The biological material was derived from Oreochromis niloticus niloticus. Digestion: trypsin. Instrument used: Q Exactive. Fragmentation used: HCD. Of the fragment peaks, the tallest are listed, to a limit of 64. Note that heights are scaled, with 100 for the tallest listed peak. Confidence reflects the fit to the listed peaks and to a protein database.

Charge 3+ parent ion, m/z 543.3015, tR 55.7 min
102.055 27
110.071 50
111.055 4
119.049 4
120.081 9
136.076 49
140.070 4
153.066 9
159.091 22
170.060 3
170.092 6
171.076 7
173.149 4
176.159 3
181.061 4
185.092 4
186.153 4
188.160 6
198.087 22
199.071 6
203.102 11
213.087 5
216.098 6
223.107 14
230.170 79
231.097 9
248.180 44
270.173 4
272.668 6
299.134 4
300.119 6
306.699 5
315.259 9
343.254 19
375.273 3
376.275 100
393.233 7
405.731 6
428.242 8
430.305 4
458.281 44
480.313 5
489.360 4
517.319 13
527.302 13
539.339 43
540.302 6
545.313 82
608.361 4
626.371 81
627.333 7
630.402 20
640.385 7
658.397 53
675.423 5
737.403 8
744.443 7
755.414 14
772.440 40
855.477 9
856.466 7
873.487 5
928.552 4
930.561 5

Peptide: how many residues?
A total of 10 residues.

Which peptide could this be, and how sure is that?
[TMT6plex]-LDSLNTESYK[TMT6plex]
P(correct): 0.99

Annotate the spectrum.
102.055 -> immonium E; 136.076 -> immonium Y; 198.087 -> int. NT-H2O; 203.102 -> int. TE-CO; 213.087 -> int. TE-H2O; 216.098 -> int. NT; 230.170 -> cleaved tag; 231.097 -> int. TE; 270.173 -> y2²⁺; 315.259 -> a1; 343.254 -> b1; 376.275 -> y1; 458.281 -> b2; 517.319 -> a3; 527.302 -> b3-H2O; 539.339 -> y2; 545.313 -> b3; 608.361 -> y3-H2O; 626.371 -> y3; 630.402 -> a4; 640.385 -> b4-H2O; 658.397 -> b4; 737.403 -> y4-H2O; 744.443 -> a5; 755.414 -> y4; 772.440 -> b5; 855.477 -> b6-H2O; 856.466 -> y5; 873.487 -> b6

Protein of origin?
14-3-3 protein beta/alpha-A (LOC100689836, I3J3G0), residues 209 to 218.

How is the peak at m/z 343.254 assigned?
m/z 343.254: b1, the first residue (L), charge 1+.